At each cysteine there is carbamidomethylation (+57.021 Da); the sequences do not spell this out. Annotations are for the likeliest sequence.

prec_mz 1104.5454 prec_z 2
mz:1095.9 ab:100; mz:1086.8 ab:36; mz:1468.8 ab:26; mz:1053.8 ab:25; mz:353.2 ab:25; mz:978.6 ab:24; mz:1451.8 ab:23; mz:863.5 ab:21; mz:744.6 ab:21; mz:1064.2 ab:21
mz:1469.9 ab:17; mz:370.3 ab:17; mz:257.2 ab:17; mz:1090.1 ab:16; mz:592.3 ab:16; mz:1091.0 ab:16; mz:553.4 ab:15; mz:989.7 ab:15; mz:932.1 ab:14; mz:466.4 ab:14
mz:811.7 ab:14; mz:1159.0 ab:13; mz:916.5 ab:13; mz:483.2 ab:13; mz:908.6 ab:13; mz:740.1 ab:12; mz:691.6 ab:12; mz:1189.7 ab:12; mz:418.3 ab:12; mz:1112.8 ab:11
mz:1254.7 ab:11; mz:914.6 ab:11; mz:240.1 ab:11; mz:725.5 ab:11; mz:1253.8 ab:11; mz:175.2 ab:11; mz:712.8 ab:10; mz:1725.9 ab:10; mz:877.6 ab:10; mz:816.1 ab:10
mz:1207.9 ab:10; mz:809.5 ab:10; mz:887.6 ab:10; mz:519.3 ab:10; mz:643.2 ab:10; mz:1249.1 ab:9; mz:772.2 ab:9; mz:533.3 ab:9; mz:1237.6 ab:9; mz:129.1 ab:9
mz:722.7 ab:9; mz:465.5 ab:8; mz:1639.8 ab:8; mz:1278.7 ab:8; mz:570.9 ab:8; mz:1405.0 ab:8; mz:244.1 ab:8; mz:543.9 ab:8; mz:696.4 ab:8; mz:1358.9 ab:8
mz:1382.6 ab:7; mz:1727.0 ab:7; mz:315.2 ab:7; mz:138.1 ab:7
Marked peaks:
1095.9	p-H2O²⁺
1468.8	y14
353.2	b3-NH3
978.6	y10
863.5	y17²⁺
1469.9	y14 isotope
370.3	b3
257.2	b2
553.4	b5-NH3
466.4	b4-NH3
483.2	b4
691.6	y7 or y13²⁺
418.3	y4
240.1	b2-NH3
1253.8	y12
1725.9	y17
809.5	b8-H2O
519.3	y5
129.1	y1-H2O
465.5	b4-H2O
1727.0	y17 isotope
Potential peptides:
  QQLISGISQM[Oxidation]QGDDTATSLAK, probability 0.99
Modified residues: oxidation on M10
Chemical formula: C90H154N26O36S
Monoisotopic mass: 2207.0740 Da
Precursor error: +1.0 ppm
Share of listed intensity explained: 42%
Bonds covered: 8 of 20
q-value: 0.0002
Order not fixed by the main ion series: S5-I7, S8-Q9, M10-Q11, G12-A16, S18-K21

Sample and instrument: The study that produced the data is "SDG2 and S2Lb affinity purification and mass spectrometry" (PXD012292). Taxonomy: Arabidopsis thaliana. Conditions of this sample: material: seedlings; time: 10 days old. The digestion used trypsin. What were the spectra measured on? Orbitrap Fusion. Low-resolution MS/MS; allow 0.5 m/z on fragment masses.